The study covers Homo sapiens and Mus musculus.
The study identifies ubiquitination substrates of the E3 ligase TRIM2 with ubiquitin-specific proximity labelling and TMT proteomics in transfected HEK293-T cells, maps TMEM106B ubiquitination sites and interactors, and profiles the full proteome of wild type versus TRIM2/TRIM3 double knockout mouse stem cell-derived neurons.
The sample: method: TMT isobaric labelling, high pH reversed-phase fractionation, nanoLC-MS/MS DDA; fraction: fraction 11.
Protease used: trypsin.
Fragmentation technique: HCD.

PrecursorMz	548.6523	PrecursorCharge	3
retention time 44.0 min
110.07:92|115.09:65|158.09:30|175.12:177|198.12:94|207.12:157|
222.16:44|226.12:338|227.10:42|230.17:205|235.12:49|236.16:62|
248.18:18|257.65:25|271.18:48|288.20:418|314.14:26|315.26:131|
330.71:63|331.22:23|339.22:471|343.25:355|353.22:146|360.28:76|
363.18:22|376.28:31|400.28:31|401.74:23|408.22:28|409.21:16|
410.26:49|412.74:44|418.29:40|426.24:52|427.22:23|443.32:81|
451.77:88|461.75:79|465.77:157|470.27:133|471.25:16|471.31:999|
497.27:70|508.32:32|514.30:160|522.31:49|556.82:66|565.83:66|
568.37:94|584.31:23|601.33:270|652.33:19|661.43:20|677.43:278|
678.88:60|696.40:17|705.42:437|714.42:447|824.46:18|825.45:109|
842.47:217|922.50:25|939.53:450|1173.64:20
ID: (tmt)-LQPHPQLSPEIR
Assignment confidence: 99%
PTMs: a TMT 6/10/11-plex tag on the N-terminus; Monoisotopic mass: 1642.9358 Da; Precursor mass error: -0.4 ppm; Cleavages seen: 10 of 11
What each peak is: y(1) 175.12, y(2) 288.20, y(4) 514.30, y(4)²⁺ 257.65, y(5) 601.33, y(6) 714.42, y(7) 842.47, y(8) 939.53, y(8)²⁺ 470.27, y(10) 1173.64, b(1) 343.25, b(2) 471.31, b(3) 568.37, b(4) 705.42, b(4)²⁺ 353.22, b(5)²⁺ 401.74, b(6)²⁺ 465.77, b(7)²⁺ 522.31, b(8)²⁺ 565.83, b(10)²⁺ 678.88, y(1)-NH3 158.09, y(2)-NH3 271.18, y(4)-NH3 497.27, y(5)-NH3 584.31, y(6)-H2O 696.40, y(7)-H2O 824.46, y(7)-NH3 825.45, y(7)-H2O²⁺ 412.74, y(8)-NH3 922.50, y(8)-NH3²⁺ 461.75, b(8)-H2O²⁺ 556.82, a(1) 315.26, a(2) 443.32, a(4) 677.43, internal-QP-CO 198.12, internal-PH-CO 207.12, internal-QP 226.12, internal-PE 227.10, internal-PH 235.12, internal-SPE 314.14, internal-QPH 363.18, internal-PQLS 426.24, internal-PQLSPE 652.33, immonium H 110.07, whole tag 230.17